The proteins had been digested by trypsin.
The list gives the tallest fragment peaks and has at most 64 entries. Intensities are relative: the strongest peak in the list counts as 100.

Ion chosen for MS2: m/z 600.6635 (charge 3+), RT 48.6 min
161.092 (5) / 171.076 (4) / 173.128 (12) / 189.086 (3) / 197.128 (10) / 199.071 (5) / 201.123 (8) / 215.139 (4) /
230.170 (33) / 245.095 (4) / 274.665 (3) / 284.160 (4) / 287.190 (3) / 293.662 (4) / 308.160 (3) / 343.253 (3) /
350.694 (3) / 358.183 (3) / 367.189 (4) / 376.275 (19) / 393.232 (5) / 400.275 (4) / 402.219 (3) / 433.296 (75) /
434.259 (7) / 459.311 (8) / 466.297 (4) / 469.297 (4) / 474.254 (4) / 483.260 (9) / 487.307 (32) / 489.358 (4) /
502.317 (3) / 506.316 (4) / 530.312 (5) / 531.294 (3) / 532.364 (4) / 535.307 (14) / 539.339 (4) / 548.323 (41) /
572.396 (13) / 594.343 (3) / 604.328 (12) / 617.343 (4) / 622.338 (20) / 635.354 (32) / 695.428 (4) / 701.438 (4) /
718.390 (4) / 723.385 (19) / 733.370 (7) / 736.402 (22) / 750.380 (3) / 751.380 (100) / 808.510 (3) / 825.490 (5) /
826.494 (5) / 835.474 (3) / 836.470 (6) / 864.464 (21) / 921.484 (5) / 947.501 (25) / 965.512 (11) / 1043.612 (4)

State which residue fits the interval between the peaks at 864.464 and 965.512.
The spacing comes out at 101.048. That corresponds to threonine (T), residue mass 101.048.

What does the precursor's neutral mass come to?
Taking the proton mass 1.00728 off the m/z and then multiplying by 3 gives 1798.969 Da.

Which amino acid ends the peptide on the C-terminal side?
Lysine, K.

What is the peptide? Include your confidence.
1) [TMT6plex]-GFTSEITVTSN[Deamidated]GK[TMT6plex]	0.99

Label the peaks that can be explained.
m/z 751.380: b_5
m/z 433.296: y_2
m/z 548.323: y_3
m/z 230.170: intact tag
m/z 635.354: y_4
m/z 947.501: b_7-H2O
m/z 736.402: y_5
m/z 864.464: b_6
m/z 622.338: b_4
m/z 723.385: a_5
m/z 376.275: y_1
m/z 535.307: b_3
m/z 173.128: internal TV-CO
m/z 604.328: b_4-H2O
m/z 965.512: b_7
m/z 197.128: internal IT-H2O
m/z 201.123: internal TV
m/z 733.370: b_5-H2O
m/z 434.259: b_2
m/z 836.470: a_6
m/z 161.092: internal TS-CO
m/z 530.312: y_3-H2O
m/z 617.343: y_4-H2O
m/z 171.076: internal TS-H2O
m/z 215.139: internal IT
m/z 718.390: y_5-H2O
m/z 531.294: y_3-NH3
m/z 189.086: internal TS
m/z 274.665: y_3 2+
m/z 835.474: y_6
m/z 594.343: a_4
m/z 287.190: b_1

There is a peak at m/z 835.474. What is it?
m/z 835.474 is identified as y_6, representing the last 6 residues (VTSNGK), charge 1+.

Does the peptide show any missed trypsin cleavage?
Count: 0.

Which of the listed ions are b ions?
b1, b2, b3, b4, b5, b6 and b7.

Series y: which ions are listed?
y1, y2, y3, y4, y5 and y6.